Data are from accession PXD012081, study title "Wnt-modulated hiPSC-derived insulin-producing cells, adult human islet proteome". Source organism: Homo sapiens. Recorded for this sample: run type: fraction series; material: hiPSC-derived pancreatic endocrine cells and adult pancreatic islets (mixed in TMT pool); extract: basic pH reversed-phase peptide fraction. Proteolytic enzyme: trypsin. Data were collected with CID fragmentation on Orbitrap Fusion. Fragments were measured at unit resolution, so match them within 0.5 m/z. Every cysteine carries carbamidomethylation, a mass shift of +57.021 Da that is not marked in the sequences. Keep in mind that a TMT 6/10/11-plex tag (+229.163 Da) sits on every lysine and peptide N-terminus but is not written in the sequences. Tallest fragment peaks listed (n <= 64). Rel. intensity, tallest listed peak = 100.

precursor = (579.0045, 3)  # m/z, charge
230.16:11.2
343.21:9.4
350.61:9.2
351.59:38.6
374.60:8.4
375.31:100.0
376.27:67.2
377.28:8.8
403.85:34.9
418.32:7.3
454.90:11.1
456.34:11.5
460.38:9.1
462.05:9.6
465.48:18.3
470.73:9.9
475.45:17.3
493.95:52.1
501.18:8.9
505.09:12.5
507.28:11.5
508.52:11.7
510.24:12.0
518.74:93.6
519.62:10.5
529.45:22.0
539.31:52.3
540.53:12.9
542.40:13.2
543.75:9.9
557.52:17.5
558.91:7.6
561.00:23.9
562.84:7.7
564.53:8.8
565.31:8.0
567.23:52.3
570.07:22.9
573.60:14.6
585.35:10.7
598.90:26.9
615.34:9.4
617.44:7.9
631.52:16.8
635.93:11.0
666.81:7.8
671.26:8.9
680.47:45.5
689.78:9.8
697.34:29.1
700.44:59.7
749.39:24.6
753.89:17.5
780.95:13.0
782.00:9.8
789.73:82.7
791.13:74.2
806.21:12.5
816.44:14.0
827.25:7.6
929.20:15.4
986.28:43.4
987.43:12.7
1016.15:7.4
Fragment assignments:
539.31	y2
749.39	y4
375.31	y4^2+
403.85	y5^2+
460.38	y6^2+
689.78	y10^2+
816.44	b5
465.48	b6^2+
986.28	b7
493.95	b7^2+
542.40	b8^2+
598.90	b9^2+
680.47	b10^2+
456.34	b6-H2O^2+
987.43	b7 13C
Sequence: QSLEELGPIYK, high
Elemental formula: C74[13C]8H133N15[15N]2O23; Precursor error: -3.0 ppm; Intensity explained: 32%; Cleavages seen: 7 of 10; Precursor neutral mass: 1733.992 Da